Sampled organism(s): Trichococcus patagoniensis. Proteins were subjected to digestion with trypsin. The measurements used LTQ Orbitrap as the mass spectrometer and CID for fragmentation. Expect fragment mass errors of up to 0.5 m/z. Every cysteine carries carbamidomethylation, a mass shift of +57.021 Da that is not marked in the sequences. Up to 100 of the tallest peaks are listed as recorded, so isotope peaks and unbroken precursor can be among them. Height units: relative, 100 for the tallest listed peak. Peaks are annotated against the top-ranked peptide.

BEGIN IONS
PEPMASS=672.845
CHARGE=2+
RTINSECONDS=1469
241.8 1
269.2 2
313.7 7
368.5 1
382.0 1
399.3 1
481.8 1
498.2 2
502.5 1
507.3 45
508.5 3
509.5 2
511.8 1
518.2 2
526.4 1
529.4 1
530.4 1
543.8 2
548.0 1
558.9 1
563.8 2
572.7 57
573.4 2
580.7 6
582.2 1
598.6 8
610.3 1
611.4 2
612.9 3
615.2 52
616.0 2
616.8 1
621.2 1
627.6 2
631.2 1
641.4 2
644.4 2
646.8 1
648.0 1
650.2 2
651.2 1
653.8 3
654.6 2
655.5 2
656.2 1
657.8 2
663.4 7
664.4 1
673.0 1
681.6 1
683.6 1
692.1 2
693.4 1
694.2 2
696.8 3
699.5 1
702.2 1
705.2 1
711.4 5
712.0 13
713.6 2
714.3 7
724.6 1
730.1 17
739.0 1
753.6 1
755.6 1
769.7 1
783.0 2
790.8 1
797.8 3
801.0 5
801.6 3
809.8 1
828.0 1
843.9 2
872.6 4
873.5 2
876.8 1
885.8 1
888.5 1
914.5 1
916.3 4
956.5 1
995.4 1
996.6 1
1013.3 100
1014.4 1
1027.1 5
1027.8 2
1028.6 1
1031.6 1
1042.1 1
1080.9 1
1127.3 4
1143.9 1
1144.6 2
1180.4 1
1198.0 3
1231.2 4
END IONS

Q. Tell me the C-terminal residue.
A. K, lysine.

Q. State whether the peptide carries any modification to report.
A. No reportable modification.

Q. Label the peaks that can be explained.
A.
- 615.2: y6
- 714.3: y7
- 916.3: y9
- 1013.3: y10
- 507.3: y10++
- 572.7: y11++
- 730.1: b7
- 712.0: b7-H2O
- 616.0: y6 isotope
- 1014.4: y10 isotope

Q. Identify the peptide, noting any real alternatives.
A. ISMPDSVPSNVAK (0.99)